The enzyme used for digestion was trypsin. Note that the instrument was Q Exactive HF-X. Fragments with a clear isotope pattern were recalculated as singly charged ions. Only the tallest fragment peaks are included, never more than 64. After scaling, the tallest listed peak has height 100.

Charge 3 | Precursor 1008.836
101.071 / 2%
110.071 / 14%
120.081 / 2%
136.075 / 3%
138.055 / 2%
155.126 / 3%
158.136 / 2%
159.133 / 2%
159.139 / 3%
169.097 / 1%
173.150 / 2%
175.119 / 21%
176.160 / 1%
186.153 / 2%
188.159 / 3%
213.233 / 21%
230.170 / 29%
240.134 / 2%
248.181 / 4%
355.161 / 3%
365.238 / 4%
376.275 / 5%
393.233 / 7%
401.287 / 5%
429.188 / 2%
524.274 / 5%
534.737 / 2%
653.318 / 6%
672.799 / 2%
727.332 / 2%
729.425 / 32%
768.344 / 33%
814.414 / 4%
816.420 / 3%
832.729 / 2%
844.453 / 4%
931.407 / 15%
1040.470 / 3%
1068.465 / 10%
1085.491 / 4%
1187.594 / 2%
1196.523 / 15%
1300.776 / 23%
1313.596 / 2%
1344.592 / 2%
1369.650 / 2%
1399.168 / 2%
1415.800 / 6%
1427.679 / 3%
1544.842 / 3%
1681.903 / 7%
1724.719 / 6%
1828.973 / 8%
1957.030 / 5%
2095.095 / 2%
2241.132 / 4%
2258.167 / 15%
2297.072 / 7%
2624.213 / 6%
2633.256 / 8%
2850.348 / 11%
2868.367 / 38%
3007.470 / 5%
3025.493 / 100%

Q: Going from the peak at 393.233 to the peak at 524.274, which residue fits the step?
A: That is a gap of 131.041, so it matches methionine (M) (residue mass 131.040).

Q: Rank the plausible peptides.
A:
  [TMT6plex]-YMEDYHQFHEDVK[TMT6plex]DAQELLR | 99%

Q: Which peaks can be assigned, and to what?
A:
| m/z | ion |
|---|---|
| 101.07 | Q immonium |
| 110.07 | H immonium |
| 120.08 | F immonium |
| 136.08 | Y immonium |
| 175.12 | y(1) |
| 230.17 | whole tag |
| 365.24 | a(1) |
| 393.23 | b(1) |
| 401.29 | y(3) |
| 429.19 | int. YHQ |
| 524.27 | b(2) |
| 534.74 | b(6)^2 |
| 653.32 | b(3) |
| 729.43 | y(6) |
| 768.34 | b(4) |
| 844.45 | y(7) |
| 931.41 | b(5) |
| 1040.47 | a(6) |
| 1068.47 | b(6) |
| 1196.52 | b(7) |
| 1300.78 | y(9) |
| 1415.80 | y(10) |
| 1544.84 | y(11) |
| 1681.90 | y(12) |
| 1724.72 | b(11) |
| 1828.97 | y(13) |
| 1957.03 | y(14) |
| 2624.21 | b(17) |

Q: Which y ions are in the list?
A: y1, y3, y6, y7, y9, y10, y11, y12, y13 and y14.

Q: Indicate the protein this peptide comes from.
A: Periplakin (PPL, O60437), residues 318 to 337.

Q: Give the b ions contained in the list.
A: b1, b2, b3, b4, b5, b6, b7, b11 and b17.